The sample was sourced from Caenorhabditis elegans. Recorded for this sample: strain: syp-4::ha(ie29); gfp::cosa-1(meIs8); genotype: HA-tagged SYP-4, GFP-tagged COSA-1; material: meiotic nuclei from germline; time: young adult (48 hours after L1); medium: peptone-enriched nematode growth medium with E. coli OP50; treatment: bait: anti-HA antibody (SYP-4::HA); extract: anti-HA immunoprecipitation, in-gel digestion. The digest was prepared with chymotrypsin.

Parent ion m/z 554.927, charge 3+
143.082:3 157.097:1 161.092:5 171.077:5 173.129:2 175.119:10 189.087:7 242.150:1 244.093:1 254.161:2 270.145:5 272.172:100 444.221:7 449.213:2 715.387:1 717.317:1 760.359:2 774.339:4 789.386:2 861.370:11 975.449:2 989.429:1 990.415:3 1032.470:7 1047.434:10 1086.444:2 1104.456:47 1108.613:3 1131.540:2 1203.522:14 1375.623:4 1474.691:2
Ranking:
  STVGGESGSADTARDPR, 0.90
PTMs: none; Molecular formula: C64H107N23O29; Calculated monoisotopic mass: 1661.7605 Da; Bonds covered: 5 of 16; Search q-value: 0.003; Protein: Peroxisomal catalase 1 (ctl-2, Q27487); Protein positions: 110-126; Precursor neutral mass: 1661.759 Da
Fragment ions:
175.119: y1
272.172: y2
715.387: y6
1375.623: y14
1474.691: y15
189.087: b2
254.161: y2-H2O
171.077: b2-H2O
270.145: b3-H2O
161.092: a2
157.097: internal VG
244.093: internal GGE
444.221: internal DTAR